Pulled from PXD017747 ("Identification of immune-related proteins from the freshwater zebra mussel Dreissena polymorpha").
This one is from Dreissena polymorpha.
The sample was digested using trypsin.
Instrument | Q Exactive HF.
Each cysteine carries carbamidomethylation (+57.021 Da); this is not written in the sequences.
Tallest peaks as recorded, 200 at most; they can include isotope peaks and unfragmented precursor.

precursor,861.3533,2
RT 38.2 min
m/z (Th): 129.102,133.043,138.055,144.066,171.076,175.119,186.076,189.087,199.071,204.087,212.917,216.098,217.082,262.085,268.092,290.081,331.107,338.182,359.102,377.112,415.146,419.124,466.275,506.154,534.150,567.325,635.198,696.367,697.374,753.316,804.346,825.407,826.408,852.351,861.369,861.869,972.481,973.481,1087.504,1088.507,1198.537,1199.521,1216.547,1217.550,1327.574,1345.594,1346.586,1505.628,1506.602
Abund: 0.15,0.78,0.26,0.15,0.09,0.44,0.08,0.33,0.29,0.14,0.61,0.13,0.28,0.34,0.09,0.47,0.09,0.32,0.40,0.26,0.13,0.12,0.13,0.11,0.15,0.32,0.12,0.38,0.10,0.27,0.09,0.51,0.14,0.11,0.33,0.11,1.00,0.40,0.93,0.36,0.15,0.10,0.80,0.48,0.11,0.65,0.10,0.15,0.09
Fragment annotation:
ion	m/z
y7+	972.481
y8+	1087.504
y9+	1216.547
imm. C(cam)	133.043
y10+	1345.594
y6+	825.407
y9+ 13C	1217.550
CE internal	290.081
y1+	175.119
b3-H2O+	359.102
y7+ 13C	973.481
y5+	696.367
y8+ 13C	1088.507
TC internal	262.085
a2+	189.087
y4+	567.325
y2+	338.182
b2-H2O+	199.071
b2+	217.082
y11++	753.316
b3+	377.112
y9-H2O+	1198.537
y11+	1505.628
CEED internal	534.150
y6+ 13C	826.408
y3+	466.275
CEE internal	419.124
b5+	635.198
b4+	506.154
y10-H2O+	1327.574
precursor-H2O++	852.351
y9-NH3+	1199.521
y10+ 13C	1346.586
y5+ 13C	697.374
Peptide call: DTCEEDFEETKYR
Estimated confidence: 99%
Precursor mass error: +2.0 ppm
Explained intensity: 82%
Backbone bonds with an ion: 11 of 12
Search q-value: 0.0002
Protein's organism: Dreissena polymorpha
Observed mass: 1720.692 Da
Stretches of unproven order: D1-T2